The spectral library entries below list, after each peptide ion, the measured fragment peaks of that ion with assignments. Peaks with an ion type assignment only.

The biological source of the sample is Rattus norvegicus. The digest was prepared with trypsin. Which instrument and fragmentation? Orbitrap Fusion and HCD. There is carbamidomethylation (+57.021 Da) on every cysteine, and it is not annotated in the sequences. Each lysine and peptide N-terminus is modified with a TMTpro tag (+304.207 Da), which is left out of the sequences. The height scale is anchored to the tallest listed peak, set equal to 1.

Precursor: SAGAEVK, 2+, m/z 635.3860
(305.214,0.35) <whole tag>
(364.251,0.09) <a1>
(392.246,0.54) <b1>
(435.288,0.10) <a2>
(451.319,1.00) <y1>
(463.283,0.26) <b2>
(520.305,0.19) <b3>
(550.388,0.50) <y2>
(563.346,0.13) <a4>
(591.341,0.38) <b4>
(626.380,0.07) <parent-H2O^2>
(679.430,0.25) <y3>
(692.389,0.12) <a5>
(720.384,0.85) <b5>
(750.467,0.12) <y4>
(791.458,0.12) <a6>
(807.489,0.24) <y5>
(819.452,0.50) <b6>
(878.526,0.26) <y6>
Assignment confidence: very high

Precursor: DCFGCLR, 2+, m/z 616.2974
(120.081,0.23) <Imm-F>
(158.092,0.12) <y1-NH3>
(175.119,0.45) <y1>
(271.176,0.12) <y2-NH3>
(288.203,0.11) <y2>
(305.214,0.27) <whole tag>
(365.128,0.08) <int(CFG)>
(420.241,0.34) <b1>
(580.271,0.13) <b2>
(784.360,0.12) <b4>
(812.354,1.00) <y6>
Assignment confidence: very high

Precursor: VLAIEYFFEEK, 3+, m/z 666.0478
(120.081,0.93) <Imm-F>
(136.076,0.98) <Imm-Y>
(243.134,0.08) <int(IE)>
(249.123,0.10) <int(FE-CO)>
(277.118,0.09) <int(FE)>
(305.214,0.17) <whole tag>
(376.288,0.09) <a1>
(404.283,0.37) <b1>
(451.320,0.55) <y1>
(517.367,0.34) <b2>
(562.352,0.11) <y2-H2O>
(580.362,0.41) <y2>
(588.404,0.96) <b3>
(691.394,0.11) <y3-H2O>
(701.488,0.46) <b4>
(709.405,0.30) <y3>
(802.536,0.08) <a5>
(830.530,1.00) <b5>
(856.472,0.20) <y4>
(965.598,0.05) <a6>
(993.593,0.22) <b6>
Assignment confidence: very high

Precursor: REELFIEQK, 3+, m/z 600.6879
(120.081,0.73) <Imm-F>
(305.214,0.41) <whole tag>
(360.204,0.57) <b3^2>
(416.746,0.25) <b4^2>
(451.320,1.00) <y1>
(490.280,0.60) <b5^2>
(546.823,0.29) <b6^2>
(579.379,0.37) <y2>
(611.343,0.29) <b7^2>
(690.410,0.18) <y3-H2O>
(702.374,0.36) <b3-NH3>
(708.421,0.41) <y3>
(815.458,0.35) <b4-NH3>
(951.557,0.23) <a5>
(962.526,0.23) <b5-NH3>
(979.553,0.33) <b5>
(1221.680,0.24) <b7>
Assignment confidence: very high